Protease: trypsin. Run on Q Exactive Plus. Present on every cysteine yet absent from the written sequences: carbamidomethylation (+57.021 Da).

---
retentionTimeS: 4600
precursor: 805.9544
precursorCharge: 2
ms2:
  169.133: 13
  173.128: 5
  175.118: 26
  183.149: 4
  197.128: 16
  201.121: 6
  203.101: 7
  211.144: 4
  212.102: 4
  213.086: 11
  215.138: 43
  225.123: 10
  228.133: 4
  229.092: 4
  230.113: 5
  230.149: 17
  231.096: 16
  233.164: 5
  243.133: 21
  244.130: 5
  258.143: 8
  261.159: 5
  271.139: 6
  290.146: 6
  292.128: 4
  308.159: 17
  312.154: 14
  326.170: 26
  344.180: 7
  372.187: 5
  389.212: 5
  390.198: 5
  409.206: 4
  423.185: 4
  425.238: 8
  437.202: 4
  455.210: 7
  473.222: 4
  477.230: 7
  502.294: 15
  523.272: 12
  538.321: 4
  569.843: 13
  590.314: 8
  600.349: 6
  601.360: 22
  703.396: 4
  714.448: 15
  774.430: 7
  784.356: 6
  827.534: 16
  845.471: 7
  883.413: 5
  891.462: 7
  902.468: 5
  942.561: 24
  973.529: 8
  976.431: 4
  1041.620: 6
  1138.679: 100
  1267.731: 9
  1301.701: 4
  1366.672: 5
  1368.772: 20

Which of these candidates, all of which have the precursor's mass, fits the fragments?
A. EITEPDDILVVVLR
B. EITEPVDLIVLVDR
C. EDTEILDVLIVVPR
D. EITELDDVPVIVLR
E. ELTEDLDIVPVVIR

B = EITEPVDLIVLVDR.

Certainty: 99%
Identified fragments: [(175.118, "y1"), (290.146, "y2"), (389.212, "y3"), (502.294, "y4"), (601.360, "y5"), (714.448, "y6"), (827.534, "y7"), (942.561, "y8"), (1041.620, "y9"), (1138.679, "y10"), (569.843, "y10(2+)"), (1267.731, "y11"), (1368.772, "y12"), (243.133, "b2"), (344.180, "b3"), (473.222, "b4"), (372.187, "y3-NH3"), (225.123, "b2-H2O"), (326.170, "b3-H2O"), (455.210, "b4-H2O"), (215.138, "a2"), (169.133, "internal-PV-CO"), (197.128, "internal-PV"), (203.101, "internal-TE-CO"), (213.086, "internal-TE-H2O"), (231.096, "internal-TE"), (312.154, "internal-PVD"), (425.238, "internal-PVDL"), (538.321, "internal-PVDLI")]